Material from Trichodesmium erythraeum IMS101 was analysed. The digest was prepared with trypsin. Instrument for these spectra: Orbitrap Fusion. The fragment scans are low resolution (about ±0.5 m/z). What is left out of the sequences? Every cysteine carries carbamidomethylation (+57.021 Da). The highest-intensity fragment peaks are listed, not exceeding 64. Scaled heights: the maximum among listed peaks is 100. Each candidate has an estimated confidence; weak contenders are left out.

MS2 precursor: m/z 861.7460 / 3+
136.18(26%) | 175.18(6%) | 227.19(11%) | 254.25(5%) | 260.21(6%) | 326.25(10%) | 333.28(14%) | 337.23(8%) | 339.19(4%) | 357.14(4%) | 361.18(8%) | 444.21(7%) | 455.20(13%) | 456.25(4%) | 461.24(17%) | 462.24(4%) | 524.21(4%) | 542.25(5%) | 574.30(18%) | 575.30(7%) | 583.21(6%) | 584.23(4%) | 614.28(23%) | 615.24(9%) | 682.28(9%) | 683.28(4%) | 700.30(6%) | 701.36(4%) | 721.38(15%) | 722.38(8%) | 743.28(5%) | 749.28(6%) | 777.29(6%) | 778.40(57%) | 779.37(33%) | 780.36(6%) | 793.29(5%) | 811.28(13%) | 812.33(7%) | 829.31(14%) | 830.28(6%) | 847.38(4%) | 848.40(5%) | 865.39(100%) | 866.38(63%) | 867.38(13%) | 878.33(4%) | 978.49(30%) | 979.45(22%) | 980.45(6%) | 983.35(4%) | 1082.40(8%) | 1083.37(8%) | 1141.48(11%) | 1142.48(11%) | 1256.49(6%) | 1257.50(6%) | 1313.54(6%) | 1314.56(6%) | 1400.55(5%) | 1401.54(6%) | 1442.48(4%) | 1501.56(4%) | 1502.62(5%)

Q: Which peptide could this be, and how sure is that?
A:
1) EGTSPEVEPGVTSGDYLSGFIQGTR	secure

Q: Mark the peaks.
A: y(8) 865.39, y(8) isotope 866.38, y(7) 778.40, y(7) isotope 779.37, y(9) 978.49, Imm-Y 136.18, y(9) isotope 979.45, y(5) 574.30, y(4) 461.24, y(6) 721.38, y(3) 333.28, b(8) 829.31, b(8)-H2O 811.28, y(10) 1141.48, b(7)-H2O 682.28, y(6)++ 361.18, b(11) 1082.40, y(6) isotope 722.38, b(8)-H2O isotope 812.33, y(5) isotope 575.30, b(7) 700.30, b(8) isotope 830.28, y(12) 1313.54, y(1) 175.18, y(11) 1256.49, y(11) isotope 1257.50, y(13) 1400.55, y(8)-NH3 848.40, b(15) 1442.48, b(4)-H2O 357.14, b(7)-H2O isotope 683.28, b(10) 983.35, y(4) isotope 462.24, y(14) 1501.56, y(8)-H2O 847.38

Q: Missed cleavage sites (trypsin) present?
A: None.

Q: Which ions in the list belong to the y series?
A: y1, y3, y4, y5, y6, y7, y8, y9, y10, y11, y12, y13 and y14.